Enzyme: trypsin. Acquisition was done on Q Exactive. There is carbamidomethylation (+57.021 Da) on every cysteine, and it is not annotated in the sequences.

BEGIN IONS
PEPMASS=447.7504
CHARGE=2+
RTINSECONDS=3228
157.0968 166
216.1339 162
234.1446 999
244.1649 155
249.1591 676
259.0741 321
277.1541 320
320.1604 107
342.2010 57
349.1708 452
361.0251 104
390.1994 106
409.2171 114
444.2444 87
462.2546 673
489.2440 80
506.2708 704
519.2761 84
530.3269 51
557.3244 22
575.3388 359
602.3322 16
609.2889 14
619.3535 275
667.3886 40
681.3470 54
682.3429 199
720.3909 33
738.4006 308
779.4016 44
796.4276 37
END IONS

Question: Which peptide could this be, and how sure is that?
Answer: GVYILN[Deamidated]SK [0.99]

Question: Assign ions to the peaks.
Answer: 234.1446 is y2; 349.1708 is y3; 462.2546 is y4; 575.3388 is y5; 738.4006 is y6; 157.0968 is b2; 320.1604 is b3; 216.1339 is y2-H2O; 444.2444 is y4-H2O; 557.3244 is y5-H2O; 720.3909 is y6-H2O; 249.1591 is int YI-CO; 277.1541 is int YI; 342.2010 is int ILN[Deamidated]

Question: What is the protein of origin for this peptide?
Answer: Complement C3 (LOC106595495, A0A1S3QRL5), residues 602 to 609; the same sequence is also encoded elsewhere (other genes: 3).

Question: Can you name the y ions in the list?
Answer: y2, y3, y4, y5 and y6.

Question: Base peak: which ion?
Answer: At m/z 234.1446: y2, corresponding to the last 2 residues (SK), charge 1+.